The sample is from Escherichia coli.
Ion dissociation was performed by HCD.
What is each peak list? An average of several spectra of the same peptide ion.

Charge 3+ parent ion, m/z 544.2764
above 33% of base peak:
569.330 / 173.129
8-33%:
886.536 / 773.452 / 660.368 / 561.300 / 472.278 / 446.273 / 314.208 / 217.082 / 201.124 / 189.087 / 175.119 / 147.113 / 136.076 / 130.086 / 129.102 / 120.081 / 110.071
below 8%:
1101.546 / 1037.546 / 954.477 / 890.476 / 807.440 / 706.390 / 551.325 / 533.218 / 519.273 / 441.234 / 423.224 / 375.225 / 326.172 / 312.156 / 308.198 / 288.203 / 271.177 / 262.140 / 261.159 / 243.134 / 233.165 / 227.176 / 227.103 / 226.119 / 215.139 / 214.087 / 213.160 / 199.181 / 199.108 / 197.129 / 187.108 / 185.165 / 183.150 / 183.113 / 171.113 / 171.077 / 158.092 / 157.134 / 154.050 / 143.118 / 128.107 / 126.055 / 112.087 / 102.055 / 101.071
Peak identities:
- 147.11: y1
- 262.14: y2
- 375.23: y3
- 472.28: y4
- 569.33: y5
- 706.39: y6
- 807.44: y7
- 954.48: y8
- 1101.55: y9
- 201.12: b2
- 129.10: y1-H2O
- 130.09: y1-NH3
- 551.33: y5-H2O
- 890.48: y8-CH4SO
- 1037.55: y9-CH4SO
- 183.11: b2-H2O
- 173.13: a2
- 189.09: int SE-CO
- 215.14: int EL-CO
- 217.08: int SE
- 233.17: int LF-CO
- 243.13: int EL
- 261.16: int LF
- 308.20: int PPL
- 326.17: int PLD
- 423.22: int PPLD
- 533.22: int FM(ox)TH
- 102.06: E immonium
- 110.07: H immonium
- 120.08: F immonium
Call: SLSELFM(ox)THPPLDK
Reliability: 99%
PTMs: oxidation on M7 | Elemental formula: C73H115N17O23S | Explained intensity: 62% | Backbone bonds with an ion: 10 of 13